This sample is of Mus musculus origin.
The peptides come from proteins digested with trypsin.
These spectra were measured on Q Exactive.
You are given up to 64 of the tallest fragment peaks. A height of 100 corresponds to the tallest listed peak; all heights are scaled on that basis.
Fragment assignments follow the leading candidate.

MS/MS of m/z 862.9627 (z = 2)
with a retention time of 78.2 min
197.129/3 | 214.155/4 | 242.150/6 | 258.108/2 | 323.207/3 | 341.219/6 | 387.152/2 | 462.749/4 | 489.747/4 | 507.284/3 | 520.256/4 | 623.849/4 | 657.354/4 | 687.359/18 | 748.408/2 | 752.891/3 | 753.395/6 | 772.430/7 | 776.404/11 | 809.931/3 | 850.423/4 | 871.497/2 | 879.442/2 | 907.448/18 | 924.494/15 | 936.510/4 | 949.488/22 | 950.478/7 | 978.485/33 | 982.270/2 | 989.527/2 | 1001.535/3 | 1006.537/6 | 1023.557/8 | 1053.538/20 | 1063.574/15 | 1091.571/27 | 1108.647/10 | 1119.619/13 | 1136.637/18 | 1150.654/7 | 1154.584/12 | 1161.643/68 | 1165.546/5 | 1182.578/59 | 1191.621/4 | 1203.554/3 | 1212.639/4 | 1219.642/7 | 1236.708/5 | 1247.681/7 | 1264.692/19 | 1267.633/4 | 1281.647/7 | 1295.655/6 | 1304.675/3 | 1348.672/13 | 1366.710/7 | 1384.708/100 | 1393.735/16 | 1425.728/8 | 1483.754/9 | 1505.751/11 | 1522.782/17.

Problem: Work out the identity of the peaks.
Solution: 1384.708: y12 | 1483.754: y13 | 242.150: b2 | 341.219: b3 | 936.510: b8 | 1023.557: b9 | 1136.637: b10 | 1264.692: b11 | 1393.735: b12 | 1522.782: b13 | 1366.710: y12-H2O | 323.207: b3-H2O | 1006.537: b9-NH3 | 1119.619: b10-NH3 | 1247.681: b11-NH3 | 623.849: b11-H2O 2+ | 1505.751: b13-NH3 | 752.891: b13-H2O 2+ | 753.395: b13-NH3 2+ | 809.931: b14-NH3 2+ | 214.155: a2 | 1108.647: a10 | 1236.708: a11 | 387.152: internal-QEE

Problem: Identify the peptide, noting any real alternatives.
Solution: QLVPVRDQSLQEELA - very strong